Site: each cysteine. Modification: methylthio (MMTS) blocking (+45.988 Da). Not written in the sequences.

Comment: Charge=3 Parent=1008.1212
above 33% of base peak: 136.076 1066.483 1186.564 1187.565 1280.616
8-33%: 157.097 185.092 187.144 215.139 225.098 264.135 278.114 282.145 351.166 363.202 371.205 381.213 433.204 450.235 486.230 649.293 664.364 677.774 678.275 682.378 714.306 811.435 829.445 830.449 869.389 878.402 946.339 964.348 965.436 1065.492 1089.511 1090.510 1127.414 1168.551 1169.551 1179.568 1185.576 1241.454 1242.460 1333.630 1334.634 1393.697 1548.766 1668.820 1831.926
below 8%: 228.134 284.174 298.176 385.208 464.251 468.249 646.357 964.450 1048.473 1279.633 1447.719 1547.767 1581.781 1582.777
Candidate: TPQNSADCTYNLSSTLTLTSTQYN[Deamidated]SHK, firm, 98%
Elemental formula: C125H196N34O49S2 | Monoisotopic mass: 3021.3332 Da | Precursor mass error: +2.8 ppm | Bond coverage: 16 of 26
Assignments: 284.17 y2 | 371.21 y3 | 486.23 y4 | 649.29 y5 | 878.40 y7 | 965.44 y8 | 1066.48 y9 | 1179.57 y10 | 1280.62 y11 | 1393.70 y12 | 1581.78 y14 | 1668.82 y15 | 714.31 b7 | 964.35 b9 | 1127.41 b10 | 1241.45 b11 | 1048.47 y9-18 | 946.34 b9-18 | 136.08 immonium Y | 1242.46 b11+i | 1582.78 y14+i

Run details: The study covers Caenorhabditis elegans and Homo sapiens. Experimental condition: strain: HEK293; material: cells; genotype: HA::AdipoR2 stable expression; extract: anti-HA immunoprecipitate; method: Q Exactive HF, HCD. Proteolysis was carried out with trypsin. Fragmentation was done with HCD.